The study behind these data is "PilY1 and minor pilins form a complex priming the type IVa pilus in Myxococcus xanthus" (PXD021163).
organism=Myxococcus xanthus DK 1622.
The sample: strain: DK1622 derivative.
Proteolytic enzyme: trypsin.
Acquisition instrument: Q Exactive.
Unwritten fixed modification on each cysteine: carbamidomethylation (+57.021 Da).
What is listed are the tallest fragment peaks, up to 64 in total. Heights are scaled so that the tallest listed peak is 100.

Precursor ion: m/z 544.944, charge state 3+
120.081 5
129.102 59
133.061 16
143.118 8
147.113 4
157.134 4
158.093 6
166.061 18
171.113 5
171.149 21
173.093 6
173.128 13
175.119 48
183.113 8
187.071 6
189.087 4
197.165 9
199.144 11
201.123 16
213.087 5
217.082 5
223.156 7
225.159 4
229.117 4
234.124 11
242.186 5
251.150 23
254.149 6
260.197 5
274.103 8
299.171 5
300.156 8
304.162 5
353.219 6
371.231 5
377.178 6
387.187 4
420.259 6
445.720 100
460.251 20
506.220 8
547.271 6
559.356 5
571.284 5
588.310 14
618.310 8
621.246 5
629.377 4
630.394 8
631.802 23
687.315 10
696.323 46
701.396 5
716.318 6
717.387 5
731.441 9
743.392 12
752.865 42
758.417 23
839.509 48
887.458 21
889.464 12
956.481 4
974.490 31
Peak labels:
y1 +R	175.119
y3 +SD	377.178
y4 +E	506.220
y5 +D	621.246
y7(2+) +IR	445.720
y11(2+)	631.802
y12(2+) +E	696.323
y13(2+) +L	752.865
b2 +KL	242.186
b3 +E	371.231
b7	743.392
y1-NH3	158.093
y12-H2O(2+)	687.315
b2-NH3	225.159
b3-H2O	353.219
int(LEG)	300.156
Best hit: KLEGISDIRDESDR
Estimated confidence: firm
Modifications: none
Molecular formula: C66H113N21O27
Explained intensity: 38%
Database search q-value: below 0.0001
Source protein: DNA gyrase subunit A (gyrA, Q1DE91)
Location: 301-314
Taxon: Myxococcus xanthus
Stretches of unproven order: G4-D7, I8-R9, S12-D13
Probably co-isolated: ISEGLQGVER (2+, m/z 544.29): b2 201.123, y2 304.162, b4 387.187, y4 460.251, y5 588.310, y6 701.396, y7 758.417, y8 887.458, y9 974.490